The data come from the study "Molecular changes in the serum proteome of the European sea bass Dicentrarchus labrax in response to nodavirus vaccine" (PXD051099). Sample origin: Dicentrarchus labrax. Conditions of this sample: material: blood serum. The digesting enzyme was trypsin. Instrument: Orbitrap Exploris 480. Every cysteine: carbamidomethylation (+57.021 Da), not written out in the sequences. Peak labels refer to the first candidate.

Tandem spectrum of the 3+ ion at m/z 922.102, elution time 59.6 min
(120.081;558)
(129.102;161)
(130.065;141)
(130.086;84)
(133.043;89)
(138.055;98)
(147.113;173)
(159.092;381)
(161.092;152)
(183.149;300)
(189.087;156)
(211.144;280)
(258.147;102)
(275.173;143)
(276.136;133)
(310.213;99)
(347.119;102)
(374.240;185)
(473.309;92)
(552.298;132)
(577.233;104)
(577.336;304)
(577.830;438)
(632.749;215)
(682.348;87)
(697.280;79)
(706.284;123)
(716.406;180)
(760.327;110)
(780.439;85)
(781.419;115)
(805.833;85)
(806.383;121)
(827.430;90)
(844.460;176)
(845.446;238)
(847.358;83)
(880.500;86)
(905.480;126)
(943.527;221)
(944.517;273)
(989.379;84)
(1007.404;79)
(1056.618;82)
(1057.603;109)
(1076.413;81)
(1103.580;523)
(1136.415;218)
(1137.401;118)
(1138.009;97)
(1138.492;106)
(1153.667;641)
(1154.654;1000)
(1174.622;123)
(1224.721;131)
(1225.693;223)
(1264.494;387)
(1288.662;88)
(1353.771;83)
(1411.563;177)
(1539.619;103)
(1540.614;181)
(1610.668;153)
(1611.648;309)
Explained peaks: y10+ = 1154.654, immonium F = 120.081, y10++ = 577.830, b11+ = 1264.494, int PL-CO = 183.149, int PL = 211.144, y8+ = 944.517, y7+ = 845.446, y11+ = 1225.693, b10+ = 1136.415, b11++ = 632.749, y3+ = 374.240, b13+ isotope = 1540.614, y6+ = 716.406, b12+ = 1411.563, y1+ = 147.113, y1-H2O+ = 129.102, b2+ = 189.087, b14+ = 1610.668, a2+ = 161.092, y2+ = 275.173, int QF = 276.136, b12++ = 706.284, b7+ = 760.327, y9+ = 1057.603, b13+ = 1539.619, y2-NH3+ = 258.147, int PLV = 310.213, y4+ = 473.309, y7-H2O+ = 827.430, immonium C(cam) = 133.043, b14++ = 805.833, y1-NH3+ = 130.086, b9-H2O+ = 989.379, b8+ = 847.358, b9+ = 1007.404, b12-H2O++ = 697.280
Peptide call: TSSEAFHSCEQFQAPLVQ[+0.9840]NEVVQK, 75%; else TSSEAFHSCEQFQAPLVQNEVVQK via the M+1 peak, 5%; else TSSEAFHSCEQFQAPLVQN[+0.9840]EVVQK, 5%; else something unlisted, 15%
Protein match: Alpha-2-macroglobulin (LOC127362165, A0A8P4G730) | Protein positions: 77-100 | Protein's organism: Dicentrarchus labrax | Neutral mass: 2763.284 Da